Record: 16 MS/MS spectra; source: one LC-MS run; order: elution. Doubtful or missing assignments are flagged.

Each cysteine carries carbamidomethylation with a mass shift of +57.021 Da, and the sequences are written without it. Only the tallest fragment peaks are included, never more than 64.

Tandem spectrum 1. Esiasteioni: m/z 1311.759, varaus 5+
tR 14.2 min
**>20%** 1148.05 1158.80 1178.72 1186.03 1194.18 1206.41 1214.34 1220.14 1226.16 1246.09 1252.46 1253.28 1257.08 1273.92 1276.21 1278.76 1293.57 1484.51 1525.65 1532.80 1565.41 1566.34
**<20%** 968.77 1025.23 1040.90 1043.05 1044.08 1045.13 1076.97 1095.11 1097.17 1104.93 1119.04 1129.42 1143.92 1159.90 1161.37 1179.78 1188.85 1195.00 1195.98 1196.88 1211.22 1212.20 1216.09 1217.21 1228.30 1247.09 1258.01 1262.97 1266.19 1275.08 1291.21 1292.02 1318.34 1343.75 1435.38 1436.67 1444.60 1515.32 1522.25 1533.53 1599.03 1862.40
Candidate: no reliable match

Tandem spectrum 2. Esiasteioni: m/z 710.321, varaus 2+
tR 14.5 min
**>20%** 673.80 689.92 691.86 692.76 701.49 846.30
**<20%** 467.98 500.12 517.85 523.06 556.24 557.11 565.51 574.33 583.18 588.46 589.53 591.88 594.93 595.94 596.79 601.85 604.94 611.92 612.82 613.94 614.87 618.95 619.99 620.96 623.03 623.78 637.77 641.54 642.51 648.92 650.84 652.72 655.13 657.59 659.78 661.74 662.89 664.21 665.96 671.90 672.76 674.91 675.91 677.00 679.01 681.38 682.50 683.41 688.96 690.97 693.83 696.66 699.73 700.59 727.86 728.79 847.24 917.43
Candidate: QSESAAPEPSSSSR
Confidence in the match: 45%
Ions assigned: 556.24 b6-H2O, 557.11 b6-NH3, 619.99 y6, 620.96 y6 M+1, 701.49 parent-H2O++, 846.30 y8, 847.24 y8 M+1, 917.43 y9

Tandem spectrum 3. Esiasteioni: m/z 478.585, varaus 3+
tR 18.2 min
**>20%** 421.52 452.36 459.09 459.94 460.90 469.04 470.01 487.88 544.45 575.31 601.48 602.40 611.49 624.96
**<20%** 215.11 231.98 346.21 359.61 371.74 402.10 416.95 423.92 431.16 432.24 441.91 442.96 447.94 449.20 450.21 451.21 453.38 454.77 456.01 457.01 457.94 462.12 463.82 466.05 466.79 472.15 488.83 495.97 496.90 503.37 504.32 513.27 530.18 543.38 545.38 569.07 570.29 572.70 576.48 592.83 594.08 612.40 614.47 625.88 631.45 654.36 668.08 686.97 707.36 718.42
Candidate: no reliable match

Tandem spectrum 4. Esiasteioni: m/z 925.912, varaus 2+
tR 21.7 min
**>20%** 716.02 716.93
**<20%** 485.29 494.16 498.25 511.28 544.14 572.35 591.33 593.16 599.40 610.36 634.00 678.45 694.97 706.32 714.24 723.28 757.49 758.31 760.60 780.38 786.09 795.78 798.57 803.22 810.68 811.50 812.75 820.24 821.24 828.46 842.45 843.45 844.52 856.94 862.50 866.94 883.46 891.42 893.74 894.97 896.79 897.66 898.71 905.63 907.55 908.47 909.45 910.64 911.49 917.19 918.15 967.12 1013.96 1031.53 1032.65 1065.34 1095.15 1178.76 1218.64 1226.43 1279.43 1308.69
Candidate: unassigned

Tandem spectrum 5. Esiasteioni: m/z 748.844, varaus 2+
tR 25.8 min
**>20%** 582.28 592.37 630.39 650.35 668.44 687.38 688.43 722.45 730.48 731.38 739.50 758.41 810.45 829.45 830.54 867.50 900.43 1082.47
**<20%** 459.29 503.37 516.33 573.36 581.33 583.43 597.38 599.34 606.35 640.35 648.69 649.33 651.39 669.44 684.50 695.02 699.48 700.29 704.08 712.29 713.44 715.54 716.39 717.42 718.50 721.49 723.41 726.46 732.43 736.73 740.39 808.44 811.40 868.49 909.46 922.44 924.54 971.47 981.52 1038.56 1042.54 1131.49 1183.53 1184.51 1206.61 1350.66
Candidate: EALTCNGTFGNNAK
Confidence in the match: 99%
Chemical formula: C61H97N19O23S; Stretches of unproven order: A2-L3, G7-T8, G10-A13
Ions assigned: 503.37 y5, 592.37 y11++, 650.35 y6, 651.39 y6 M+1, 684.50 y13++, 739.50 parent-H2O++, 808.44 y8, 829.45 b8-H2O, 830.54 b8-H2O M+1, 922.44 y9, 1082.47 y10, 1183.53 y11, 1184.51 y11 M+1, 1350.66 b13

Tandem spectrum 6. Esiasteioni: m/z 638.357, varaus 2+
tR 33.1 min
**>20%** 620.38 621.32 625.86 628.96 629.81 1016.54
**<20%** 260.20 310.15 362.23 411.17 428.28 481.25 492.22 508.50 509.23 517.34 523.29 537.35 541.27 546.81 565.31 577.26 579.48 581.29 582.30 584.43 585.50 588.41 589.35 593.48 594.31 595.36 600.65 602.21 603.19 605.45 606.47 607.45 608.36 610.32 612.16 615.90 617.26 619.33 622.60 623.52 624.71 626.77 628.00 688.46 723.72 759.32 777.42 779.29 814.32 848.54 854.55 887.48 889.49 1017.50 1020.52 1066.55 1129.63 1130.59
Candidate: VRGDLFAQEIK
Confidence in the match: 95%
Chemical formula: C57H94N16O17; Stretches of unproven order: V1-R2, G3-D4
Ions assigned: 260.20 y2, 411.17 b4-NH3, 428.28 b4, 517.34 y4, 523.29 b5-H2O, 541.27 b5, 588.41 y5, 628.96 parent-H2O++, 688.46 b6, 759.32 b7, 848.54 y7, 887.48 b8, 1016.54 b9, 1017.50 b9 M+1, 1020.52 y9, 1129.63 b10, 1130.59 b10 M+1

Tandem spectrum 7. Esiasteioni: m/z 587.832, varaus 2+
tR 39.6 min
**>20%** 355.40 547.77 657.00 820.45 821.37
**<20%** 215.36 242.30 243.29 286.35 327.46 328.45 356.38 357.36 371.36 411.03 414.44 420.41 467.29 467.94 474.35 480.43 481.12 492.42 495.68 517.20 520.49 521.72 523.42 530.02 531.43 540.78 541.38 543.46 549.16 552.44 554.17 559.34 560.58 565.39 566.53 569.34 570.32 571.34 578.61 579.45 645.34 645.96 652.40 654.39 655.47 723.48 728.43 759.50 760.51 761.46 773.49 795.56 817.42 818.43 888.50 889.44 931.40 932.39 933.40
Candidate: no reliable match

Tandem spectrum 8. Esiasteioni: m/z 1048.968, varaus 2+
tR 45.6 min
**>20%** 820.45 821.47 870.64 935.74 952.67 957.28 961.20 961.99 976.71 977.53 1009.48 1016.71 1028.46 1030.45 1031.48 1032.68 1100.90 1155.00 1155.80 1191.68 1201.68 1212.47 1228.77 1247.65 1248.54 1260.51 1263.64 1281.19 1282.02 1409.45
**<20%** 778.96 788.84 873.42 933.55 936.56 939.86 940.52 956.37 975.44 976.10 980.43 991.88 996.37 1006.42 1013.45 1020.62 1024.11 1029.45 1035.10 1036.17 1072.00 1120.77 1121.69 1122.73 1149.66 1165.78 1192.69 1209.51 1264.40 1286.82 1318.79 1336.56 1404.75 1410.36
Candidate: unidentified

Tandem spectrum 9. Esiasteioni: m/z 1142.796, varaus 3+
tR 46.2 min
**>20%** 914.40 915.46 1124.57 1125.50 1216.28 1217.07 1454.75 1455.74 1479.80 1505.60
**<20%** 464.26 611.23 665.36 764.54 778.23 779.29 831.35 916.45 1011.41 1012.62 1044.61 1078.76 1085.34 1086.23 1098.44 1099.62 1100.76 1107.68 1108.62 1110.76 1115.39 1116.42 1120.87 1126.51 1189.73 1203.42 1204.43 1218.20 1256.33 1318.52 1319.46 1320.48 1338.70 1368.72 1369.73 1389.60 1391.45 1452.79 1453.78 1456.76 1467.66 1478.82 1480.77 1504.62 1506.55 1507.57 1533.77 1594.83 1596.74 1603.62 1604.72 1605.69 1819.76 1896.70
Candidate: unidentified

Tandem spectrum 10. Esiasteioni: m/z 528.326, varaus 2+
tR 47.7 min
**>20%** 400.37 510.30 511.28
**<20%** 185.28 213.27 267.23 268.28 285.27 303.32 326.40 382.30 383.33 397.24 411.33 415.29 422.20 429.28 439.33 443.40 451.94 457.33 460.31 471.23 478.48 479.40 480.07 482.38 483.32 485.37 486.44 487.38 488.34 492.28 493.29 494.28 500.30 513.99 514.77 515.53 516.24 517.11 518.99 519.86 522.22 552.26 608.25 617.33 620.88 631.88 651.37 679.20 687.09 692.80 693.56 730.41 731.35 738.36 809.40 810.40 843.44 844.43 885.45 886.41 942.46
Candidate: VILLEAELR
Confidence in the match: 55%
Ions assigned: 185.28 a2, 213.27 b2, 439.33 b4, 471.23 y4-NH3, 488.34 y4, 518.99 parent-H2O++, 617.33 y5, 730.41 y6, 731.35 y6 M+1, 843.44 y7, 844.43 y7 M+1

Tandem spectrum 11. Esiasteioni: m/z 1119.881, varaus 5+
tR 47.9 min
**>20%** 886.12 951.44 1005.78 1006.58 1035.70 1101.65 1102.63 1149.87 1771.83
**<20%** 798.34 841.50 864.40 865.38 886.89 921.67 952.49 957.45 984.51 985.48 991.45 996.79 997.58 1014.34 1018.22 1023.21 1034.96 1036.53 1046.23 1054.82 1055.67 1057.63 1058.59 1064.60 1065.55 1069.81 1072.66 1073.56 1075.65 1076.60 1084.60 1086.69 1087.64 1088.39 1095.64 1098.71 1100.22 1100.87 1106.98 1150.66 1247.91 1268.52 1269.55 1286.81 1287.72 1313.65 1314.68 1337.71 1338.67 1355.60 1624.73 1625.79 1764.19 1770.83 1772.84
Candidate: no confident match

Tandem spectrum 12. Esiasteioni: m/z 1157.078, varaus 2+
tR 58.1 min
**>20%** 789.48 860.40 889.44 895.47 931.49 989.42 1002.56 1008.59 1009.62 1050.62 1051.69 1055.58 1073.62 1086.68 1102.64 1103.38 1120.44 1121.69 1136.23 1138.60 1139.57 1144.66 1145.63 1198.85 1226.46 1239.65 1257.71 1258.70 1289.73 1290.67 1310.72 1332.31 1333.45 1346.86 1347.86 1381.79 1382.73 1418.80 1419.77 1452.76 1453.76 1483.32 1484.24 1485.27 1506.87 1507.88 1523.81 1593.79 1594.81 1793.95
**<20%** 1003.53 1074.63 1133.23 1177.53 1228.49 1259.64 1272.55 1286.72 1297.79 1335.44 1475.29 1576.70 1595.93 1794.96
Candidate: DAVGEVGEGAAVLAAAAAGEEEVAR as its M+1 isotope
Confidence in the match: 90%
Chemical formula: C96H158N28O38; Stretches of unproven order: D1-V12, G19-R25
Ions assigned: 789.48 y7, 860.40 y8, 931.49 y9, 1002.56 y10, 1003.53 y10 M+1, 1055.58 b12, 1073.62 y11, 1074.63 y11 M+1, 1144.66 y12, 1145.63 y12 M+1, 1239.65 b14, 1257.71 y13, 1258.70 y13 M+1, 1310.72 b15, 1381.79 b16, 1382.73 b16 M+1, 1452.76 b17, 1453.76 b17 M+1, 1523.81 b18

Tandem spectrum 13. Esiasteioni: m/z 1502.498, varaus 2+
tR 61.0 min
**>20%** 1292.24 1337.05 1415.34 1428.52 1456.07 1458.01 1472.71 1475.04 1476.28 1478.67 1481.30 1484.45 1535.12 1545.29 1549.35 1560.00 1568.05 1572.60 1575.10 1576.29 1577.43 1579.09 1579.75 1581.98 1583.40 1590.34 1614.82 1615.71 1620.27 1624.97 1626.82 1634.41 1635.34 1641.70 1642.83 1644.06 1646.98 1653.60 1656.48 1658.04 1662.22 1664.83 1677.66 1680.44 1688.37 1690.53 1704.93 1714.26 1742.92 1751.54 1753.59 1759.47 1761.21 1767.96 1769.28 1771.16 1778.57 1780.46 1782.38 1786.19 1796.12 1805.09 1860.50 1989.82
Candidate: unknown

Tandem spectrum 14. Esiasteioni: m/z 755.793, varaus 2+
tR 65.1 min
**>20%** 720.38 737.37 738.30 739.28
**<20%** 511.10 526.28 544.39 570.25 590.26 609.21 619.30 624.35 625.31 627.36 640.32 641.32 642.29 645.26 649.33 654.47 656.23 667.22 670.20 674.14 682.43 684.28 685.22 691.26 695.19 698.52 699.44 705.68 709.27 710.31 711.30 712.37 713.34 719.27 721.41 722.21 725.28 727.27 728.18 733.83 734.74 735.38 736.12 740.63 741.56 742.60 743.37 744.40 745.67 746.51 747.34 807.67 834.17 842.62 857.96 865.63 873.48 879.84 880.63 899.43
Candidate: unknown

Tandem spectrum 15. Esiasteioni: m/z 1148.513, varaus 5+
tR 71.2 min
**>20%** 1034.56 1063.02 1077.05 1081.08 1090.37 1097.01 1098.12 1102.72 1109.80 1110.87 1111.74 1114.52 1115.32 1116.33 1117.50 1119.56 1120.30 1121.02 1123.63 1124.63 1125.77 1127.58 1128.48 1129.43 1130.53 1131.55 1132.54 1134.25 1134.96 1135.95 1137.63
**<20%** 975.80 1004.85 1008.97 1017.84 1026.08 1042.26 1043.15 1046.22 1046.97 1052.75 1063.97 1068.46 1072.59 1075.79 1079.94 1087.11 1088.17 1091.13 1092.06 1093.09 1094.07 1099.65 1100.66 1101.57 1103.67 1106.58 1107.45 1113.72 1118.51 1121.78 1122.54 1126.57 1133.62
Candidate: no confident match

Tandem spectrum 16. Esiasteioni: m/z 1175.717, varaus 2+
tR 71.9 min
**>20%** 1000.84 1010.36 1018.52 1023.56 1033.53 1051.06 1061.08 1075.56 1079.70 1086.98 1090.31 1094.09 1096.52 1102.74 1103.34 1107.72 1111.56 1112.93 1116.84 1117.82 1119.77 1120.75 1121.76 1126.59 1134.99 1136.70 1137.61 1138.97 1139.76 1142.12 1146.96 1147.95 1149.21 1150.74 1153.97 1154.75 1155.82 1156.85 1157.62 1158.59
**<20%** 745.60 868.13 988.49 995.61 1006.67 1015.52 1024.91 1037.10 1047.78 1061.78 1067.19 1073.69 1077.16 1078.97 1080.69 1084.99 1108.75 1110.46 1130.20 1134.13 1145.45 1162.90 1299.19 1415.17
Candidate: unidentified

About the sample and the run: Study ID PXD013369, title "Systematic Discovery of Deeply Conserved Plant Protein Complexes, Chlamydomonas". Source organism: Chlamydomonas reinhardtii. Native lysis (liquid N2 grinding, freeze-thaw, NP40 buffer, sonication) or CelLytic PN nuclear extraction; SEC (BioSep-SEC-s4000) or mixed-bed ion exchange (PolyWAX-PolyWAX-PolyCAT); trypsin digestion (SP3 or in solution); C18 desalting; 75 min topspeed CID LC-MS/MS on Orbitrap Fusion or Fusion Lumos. Recorded for this sample: run type: fraction series; material: whole cells; fraction: 50. Protease used: trypsin. Method used for fragmentation: CID. Expect fragment mass errors of up to 0.5 m/z.